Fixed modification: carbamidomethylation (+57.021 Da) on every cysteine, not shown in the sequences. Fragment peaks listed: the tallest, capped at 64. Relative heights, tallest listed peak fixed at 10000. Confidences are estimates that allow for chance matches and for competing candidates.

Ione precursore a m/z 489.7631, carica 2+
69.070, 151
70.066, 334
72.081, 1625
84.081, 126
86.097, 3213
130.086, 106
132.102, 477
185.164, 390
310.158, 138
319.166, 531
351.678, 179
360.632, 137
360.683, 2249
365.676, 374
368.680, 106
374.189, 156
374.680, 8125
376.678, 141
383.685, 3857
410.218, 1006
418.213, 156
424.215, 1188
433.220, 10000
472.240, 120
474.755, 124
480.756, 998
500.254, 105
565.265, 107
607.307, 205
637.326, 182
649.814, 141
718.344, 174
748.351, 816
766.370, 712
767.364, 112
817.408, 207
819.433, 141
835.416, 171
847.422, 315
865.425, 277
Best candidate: IVSLAPEVI with a calcium ion in place of two protons (+37.947 Da) (unlocalised)
Probability correct: 65%
Also possible: none
Fragment matches: 132.10 y1, 766.37 y7, 865.43 y8, 748.35 b7, 847.42 b8, 185.16 a2, 819.43 a8, 480.76 p-H2O 2+, 70.07 imm. P, 72.08 imm. V, 86.10 imm. L/I

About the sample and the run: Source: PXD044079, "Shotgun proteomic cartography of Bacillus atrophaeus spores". The sample analysed here came from Bacillus atrophaeus ATCC 9372. Sample conditions: strain: ATCC 9372; material: spores; extract: SDS-PAGE single band, trypsin digest. Proteins were subjected to digestion with trypsin. Note that the instrument was Q Exactive HF.